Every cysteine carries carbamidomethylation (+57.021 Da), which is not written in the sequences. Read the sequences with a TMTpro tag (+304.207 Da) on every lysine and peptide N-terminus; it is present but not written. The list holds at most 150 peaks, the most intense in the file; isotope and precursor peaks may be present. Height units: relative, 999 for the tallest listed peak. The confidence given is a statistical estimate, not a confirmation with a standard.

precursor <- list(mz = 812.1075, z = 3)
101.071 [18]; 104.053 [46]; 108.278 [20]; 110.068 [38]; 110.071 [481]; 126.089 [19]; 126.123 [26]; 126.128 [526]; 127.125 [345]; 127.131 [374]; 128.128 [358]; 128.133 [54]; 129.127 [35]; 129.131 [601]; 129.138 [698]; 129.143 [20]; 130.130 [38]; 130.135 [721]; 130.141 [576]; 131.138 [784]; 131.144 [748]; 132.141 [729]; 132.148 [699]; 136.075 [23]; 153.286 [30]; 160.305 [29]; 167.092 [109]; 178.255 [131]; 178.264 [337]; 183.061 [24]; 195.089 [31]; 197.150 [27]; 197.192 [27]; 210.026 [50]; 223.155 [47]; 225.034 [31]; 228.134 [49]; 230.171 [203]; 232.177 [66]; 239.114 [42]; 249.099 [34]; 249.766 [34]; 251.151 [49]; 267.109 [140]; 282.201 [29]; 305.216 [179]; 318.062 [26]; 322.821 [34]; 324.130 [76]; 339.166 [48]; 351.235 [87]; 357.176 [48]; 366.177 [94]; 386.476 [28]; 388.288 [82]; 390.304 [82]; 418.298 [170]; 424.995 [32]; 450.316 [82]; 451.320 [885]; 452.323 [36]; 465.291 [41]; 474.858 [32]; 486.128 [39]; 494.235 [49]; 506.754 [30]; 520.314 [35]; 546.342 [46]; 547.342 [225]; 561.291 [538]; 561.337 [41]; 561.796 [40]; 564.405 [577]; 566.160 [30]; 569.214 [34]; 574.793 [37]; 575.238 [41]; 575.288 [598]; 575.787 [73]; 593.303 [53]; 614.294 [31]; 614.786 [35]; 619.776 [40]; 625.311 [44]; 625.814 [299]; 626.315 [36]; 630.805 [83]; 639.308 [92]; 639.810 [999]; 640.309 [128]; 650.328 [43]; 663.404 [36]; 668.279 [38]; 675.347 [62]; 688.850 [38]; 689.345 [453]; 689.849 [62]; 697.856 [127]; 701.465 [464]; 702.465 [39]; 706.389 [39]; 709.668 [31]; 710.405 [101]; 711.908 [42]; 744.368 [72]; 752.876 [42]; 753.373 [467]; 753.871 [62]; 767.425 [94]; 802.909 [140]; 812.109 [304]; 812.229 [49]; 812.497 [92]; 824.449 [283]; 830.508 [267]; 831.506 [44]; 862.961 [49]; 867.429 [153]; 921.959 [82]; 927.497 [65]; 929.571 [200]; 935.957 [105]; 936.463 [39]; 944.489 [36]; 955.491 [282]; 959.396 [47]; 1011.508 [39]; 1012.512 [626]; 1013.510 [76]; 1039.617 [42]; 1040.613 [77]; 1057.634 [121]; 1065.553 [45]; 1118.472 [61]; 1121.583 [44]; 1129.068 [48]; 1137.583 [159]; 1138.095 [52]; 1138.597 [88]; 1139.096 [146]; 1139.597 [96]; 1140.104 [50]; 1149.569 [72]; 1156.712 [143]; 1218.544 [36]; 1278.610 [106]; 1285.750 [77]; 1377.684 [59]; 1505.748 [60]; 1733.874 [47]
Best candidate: LEYGGMGHEVQVEHIK
Confidence: almost certain, 99%
Matched intensity: 81% | Bonds covered: 15 of 15 | Source protein: Carboxymethylenebutenolidase homolog (Cmbl, Q8R1G2) | Taxon: Mus musculus | Observed mass: 2433.301 Da | Order not shown by the fragments: none
Fragment ions:
m/z 101.07: imm(Q)
m/z 104.05: imm(M)
m/z 110.07: imm(H)
m/z 126.12: reporter ion
m/z 126.13: reporter ion
m/z 127.13: reporter ion
m/z 127.13: reporter ion
m/z 128.13: reporter ion
m/z 128.13: reporter ion
m/z 129.13: reporter ion
m/z 129.13: reporter ion
m/z 129.14: reporter ion
m/z 129.14: reporter ion
m/z 130.13: reporter ion
m/z 130.14: reporter ion
m/z 130.14: reporter ion
m/z 131.14: reporter ion
m/z 131.14: reporter ion
m/z 132.14: reporter ion
m/z 132.15: reporter ion
m/z 136.08: imm(Y)
m/z 167.09: GH-CO internal
m/z 195.09: GH internal
m/z 223.16: HI-CO internal
m/z 228.13: VQ internal
m/z 239.11: HE-CO internal
m/z 249.10: HE-H2O internal
m/z 251.15: HI internal
m/z 267.11: HE internal
m/z 305.22: whole tag
m/z 324.13: GHE internal
m/z 339.17: EVQ-H2O internal
m/z 351.24: y3^2+
m/z 357.18: EVQ internal
m/z 366.18: HEV internal
m/z 390.30: a1
m/z 418.30: b1
m/z 451.32: y1
m/z 452.32: y1 iso1
m/z 465.29: y5^2+
m/z 494.24: HEVQ internal
m/z 520.31: y6-H2O^2+
m/z 547.34: b2
m/z 564.41: y2
m/z 575.29: b8^2+
m/z 575.79: b8^2+ iso1
m/z 630.81: b9-H2O^2+
m/z 639.81: b9^2+
m/z 640.31: b9^2+ iso1
m/z 689.35: b10^2+
m/z 689.85: b10^2+ iso1
m/z 701.47: y3
m/z 702.47: y3 iso1
m/z 710.41: b3
m/z 711.91: y9^2+
m/z 744.37: b11-H2O^2+
m/z 753.37: b11^2+
m/z 753.87: b11^2+ iso1
m/z 767.43: b4
m/z 802.91: b12^2+
m/z 812.11: precursor^3+
m/z 812.50: y4-H2O
m/z 824.45: b5
m/z 830.51: y4
m/z 831.51: y4 iso1
m/z 862.96: y13^2+
m/z 867.43: b13^2+
m/z 927.50: a6
m/z 929.57: y5
m/z 935.96: b14^2+
m/z 936.46: b14^2+ iso1
m/z 944.49: y14^2+
m/z 955.49: b6
m/z 1012.51: b7
m/z 1013.51: b7 iso1
m/z 1039.62: y6-H2O
m/z 1040.61: y6-NH3
m/z 1057.63: y6
m/z 1121.58: a8
m/z 1149.57: b8
m/z 1156.71: y7
m/z 1278.61: b9
m/z 1285.75: y8
m/z 1377.68: b10
m/z 1505.75: b11

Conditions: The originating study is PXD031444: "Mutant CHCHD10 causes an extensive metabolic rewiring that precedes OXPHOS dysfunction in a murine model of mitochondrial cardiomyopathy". The sample was taken from Mus musculus. Sample conditions: material: heart. Protein digestion was performed with trypsin. Fragmentation was carried out by HCD, with Orbitrap Fusion Lumos as the instrument.